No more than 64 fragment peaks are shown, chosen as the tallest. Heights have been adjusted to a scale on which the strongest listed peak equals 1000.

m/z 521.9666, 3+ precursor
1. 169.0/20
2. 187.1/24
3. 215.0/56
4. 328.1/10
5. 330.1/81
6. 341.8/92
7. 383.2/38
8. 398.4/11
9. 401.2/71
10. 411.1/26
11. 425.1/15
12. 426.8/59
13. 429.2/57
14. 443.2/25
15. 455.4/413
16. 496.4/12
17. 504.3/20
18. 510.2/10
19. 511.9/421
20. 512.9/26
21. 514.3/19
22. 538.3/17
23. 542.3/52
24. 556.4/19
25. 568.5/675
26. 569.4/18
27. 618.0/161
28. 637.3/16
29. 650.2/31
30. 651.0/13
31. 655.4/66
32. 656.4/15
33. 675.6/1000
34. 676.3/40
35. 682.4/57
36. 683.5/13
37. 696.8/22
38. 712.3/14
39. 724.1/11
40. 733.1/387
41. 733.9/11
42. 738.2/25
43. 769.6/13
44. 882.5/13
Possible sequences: {"VDDVLLGGIPAPNRK": "99%"}
PTMs: none
Precursor mass error: -0.0 ppm
Backbone bonds with an ion: 8 of 14
Stretches of unproven order: G8-I9, P10-K15
Peak identities:
a2 187.1
b2 215.0
b3 330.1
y6(2+) or y10(3+) 341.8
a4 401.2
b4-H2O 411.1
y8(2+) 426.8
b4 429.2
y9(2+) 455.4
y10(2+) 511.9
b5 542.3
y11(2+) 568.5
y12(2+) 618.0
b6 655.4
b6 iso1 656.4
y13(2+) 675.6
y6 682.4
y6 iso1 683.5
b7 712.3
y14(2+) 733.1
b9 882.5

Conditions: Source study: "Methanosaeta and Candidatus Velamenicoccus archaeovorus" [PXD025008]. Conditions of this sample: run type: fraction series; organism: Methanosaeta and Candidatus Velamenicoccus archaeovorus (enrichment culture); material: cells; medium: methanogenic medium with limonene as carbon source; extract: 10 000 S pellet (10kS cells); fraction: gel slice 04. The protease used was trypsin. Tandem mass spectra were obtained on LTQ Orbitrap Velos by means of CID fragmentation. Expect fragment mass errors of up to 0.5 m/z.